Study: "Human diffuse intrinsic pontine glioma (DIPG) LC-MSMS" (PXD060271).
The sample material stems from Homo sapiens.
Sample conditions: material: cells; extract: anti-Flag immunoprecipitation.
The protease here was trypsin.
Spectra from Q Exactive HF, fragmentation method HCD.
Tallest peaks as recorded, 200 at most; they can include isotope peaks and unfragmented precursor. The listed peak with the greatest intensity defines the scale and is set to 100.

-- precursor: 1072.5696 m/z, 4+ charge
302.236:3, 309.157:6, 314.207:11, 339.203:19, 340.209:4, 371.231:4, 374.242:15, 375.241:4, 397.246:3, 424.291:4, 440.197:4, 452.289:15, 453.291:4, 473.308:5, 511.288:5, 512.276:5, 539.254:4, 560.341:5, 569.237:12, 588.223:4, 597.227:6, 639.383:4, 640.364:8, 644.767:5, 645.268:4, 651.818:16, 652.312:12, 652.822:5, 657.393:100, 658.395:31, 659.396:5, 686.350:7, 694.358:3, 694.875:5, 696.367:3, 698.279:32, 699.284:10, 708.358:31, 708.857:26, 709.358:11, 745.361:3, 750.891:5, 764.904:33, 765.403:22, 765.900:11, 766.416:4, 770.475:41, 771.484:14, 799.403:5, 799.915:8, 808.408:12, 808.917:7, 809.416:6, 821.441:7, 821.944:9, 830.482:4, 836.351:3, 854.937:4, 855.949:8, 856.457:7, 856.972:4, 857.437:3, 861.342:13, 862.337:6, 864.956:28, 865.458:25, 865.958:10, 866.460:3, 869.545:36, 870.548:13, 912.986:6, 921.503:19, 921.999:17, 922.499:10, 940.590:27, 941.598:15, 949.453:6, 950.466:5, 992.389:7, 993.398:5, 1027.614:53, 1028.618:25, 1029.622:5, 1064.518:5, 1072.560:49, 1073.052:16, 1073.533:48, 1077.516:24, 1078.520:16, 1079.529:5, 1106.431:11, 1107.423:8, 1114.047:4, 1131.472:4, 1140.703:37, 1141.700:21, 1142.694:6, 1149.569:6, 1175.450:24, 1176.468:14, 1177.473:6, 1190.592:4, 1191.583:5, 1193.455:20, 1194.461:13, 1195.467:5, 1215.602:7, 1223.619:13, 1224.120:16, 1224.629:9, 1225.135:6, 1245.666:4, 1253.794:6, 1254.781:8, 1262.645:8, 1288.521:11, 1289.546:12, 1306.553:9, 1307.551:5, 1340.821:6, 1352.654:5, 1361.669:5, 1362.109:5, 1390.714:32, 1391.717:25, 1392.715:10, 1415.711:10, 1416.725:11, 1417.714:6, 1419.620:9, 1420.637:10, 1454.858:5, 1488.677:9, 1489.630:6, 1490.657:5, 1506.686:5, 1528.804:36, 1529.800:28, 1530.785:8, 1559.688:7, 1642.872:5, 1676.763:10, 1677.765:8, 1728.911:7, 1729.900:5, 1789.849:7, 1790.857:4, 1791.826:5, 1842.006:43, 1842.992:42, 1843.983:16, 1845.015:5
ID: no peptide assigned